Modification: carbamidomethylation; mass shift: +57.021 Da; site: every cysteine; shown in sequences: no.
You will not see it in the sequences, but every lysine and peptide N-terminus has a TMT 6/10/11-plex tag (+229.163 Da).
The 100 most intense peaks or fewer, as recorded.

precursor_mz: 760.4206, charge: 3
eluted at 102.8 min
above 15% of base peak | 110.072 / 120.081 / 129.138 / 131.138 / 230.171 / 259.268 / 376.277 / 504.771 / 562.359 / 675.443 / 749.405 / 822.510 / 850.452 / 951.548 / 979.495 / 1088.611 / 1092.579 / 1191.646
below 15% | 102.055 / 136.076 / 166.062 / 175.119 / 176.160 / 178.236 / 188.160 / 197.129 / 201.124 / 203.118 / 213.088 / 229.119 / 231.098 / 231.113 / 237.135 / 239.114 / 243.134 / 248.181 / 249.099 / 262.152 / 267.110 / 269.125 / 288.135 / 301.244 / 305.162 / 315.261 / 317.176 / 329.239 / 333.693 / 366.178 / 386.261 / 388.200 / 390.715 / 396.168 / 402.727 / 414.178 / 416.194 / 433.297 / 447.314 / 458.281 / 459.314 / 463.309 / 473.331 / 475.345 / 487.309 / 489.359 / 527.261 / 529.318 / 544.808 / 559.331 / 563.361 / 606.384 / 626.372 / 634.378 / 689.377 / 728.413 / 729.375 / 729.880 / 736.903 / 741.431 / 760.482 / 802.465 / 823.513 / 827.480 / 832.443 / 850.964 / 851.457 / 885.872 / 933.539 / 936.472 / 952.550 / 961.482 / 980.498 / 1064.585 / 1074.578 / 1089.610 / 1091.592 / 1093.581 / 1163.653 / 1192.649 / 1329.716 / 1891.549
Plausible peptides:
1. VGTFDTELVHEFLWK (0.99)
Formula: C103[13C]8H165N21[15N]2O28
Theoretical neutral mass: 2278.2403 Da
Mass error: -0.2 ppm
Labelled peaks: y1 376.277; y2 562.359; y3 675.443; y4 822.510; y5 951.548; y6 1088.611; y6^2 544.808; b1 329.239; b2 386.261; b3 487.309; b4 634.378; b5 749.405; b6 850.452; b7 979.495; b8 1092.579; b9 1191.646; b11^2 729.375; y5-H2O 933.539; b6-H2O 832.443; b7-H2O 961.482; b8-H2O 1074.578; a1 301.244; a3 459.314; a4 606.384; a8 1064.585; a9 1163.653; int(TE-H2O) 213.088; int(TE) 231.098; int(VH) 237.135; int(HE-CO) 239.114; int(EL) 243.134; int(HE-H2O) 249.099; int(HE) 267.110; int(VHE) 366.178; int(HEF-H2O) 396.168; int(HEF) 414.178; int(HEFL) 527.261; E immonium 102.055; H immonium 110.072; F immonium 120.081; tag ion 230.171; tag reporter 129.138; tag reporter 131.138; y2 13C 563.361; y4 13C 823.513; b6 13C 851.457; y5 13C 952.550; b7 13C 980.498; y6 13C 1089.610; b8 13C 1093.581; b9 13C 1192.649

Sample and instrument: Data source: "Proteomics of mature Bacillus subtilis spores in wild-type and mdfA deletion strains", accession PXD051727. Sample source (organism): Bacillus subtilis PY79. The sample: strain: PY79; material: mature spores; extract: high pH reversed-phase peptide fraction; fraction: 5. Proteins were subjected to digestion with trypsin. Mass spectrometer: Orbitrap Fusion.